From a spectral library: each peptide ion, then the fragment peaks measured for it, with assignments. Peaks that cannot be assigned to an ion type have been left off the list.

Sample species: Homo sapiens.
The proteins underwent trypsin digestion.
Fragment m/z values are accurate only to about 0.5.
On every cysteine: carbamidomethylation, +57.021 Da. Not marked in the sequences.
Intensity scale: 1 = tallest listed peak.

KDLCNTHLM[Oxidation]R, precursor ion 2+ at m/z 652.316
226.22|0.09 b2-18
435.33|0.26 y3
499.37|0.27 b4-18
530.69|0.43 y8(2+)
588.62|0.29 y9(2+)
643.59|1.00 p-18(2+)
869.43|0.23 b7
870.61|0.10 b7 iso1
982.46|0.09 b8
1060.60|0.18 y8
1061.50|0.15 y8 iso1
1175.40|0.35 y9
Confidence: secure, 98%

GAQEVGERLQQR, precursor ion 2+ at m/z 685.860
257.31|0.09 b3
303.22|0.08 y2
368.22|0.13 b4-18
386.46|0.11 b4
414.50|0.09 b8(2+) or y3-17
443.92|0.12 y7(2+)
493.39|0.81 y8(2+)
544.49|0.22 y4
558.00|0.19 y9(2+)
621.97|0.13 y10(2+)
677.25|1.00 p-18(2+)
700.72|0.21 y5
812.71|0.07 y6-17
923.61|0.19 b9-17
940.70|0.23 b9
968.65|0.29 y8-17
969.55|0.11 y8-17 iso1
Confidence: secure, 99%

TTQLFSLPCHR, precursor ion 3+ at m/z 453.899
203.07|0.05 b2
285.37|0.33 y4(2+)
385.39|0.08 y6(2+)
444.29|0.15 b4
444.94|0.13 b8(2+)
458.78|0.09 y7(2+)
515.49|0.43 y8(2+)
569.48|0.23 y4
570.72|0.48 y9-18(2+) or y9-17(2+)
579.73|1.00 y9(2+)
Confidence: secure, 99%

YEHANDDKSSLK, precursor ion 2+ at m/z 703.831
293.14|0.02 b2
347.33|0.03 y3
430.18|0.10 b3
501.24|0.03 b4
544.44|0.06 y5-18
549.02|0.17 y10-18(2+)
557.93|1.00 y10(2+)
562.59|0.20 y5
563.44|0.07 y5 iso1
631.15|0.16 b11(2+)
695.02|0.50 p-18(2+)
730.29|0.14 b6
845.26|0.38 b7
906.48|0.29 y8
907.39|0.21 y8 iso1
973.61|0.05 b8
977.59|0.11 y9
978.57|0.07 y9 iso1
1097.65|0.03 y10-17
1114.52|0.04 y10
1129.48|0.02 b10-18
1147.42|0.04 b10
1260.64|0.07 b11
1261.47|0.06 b11 iso1
Confidence: secure, 99%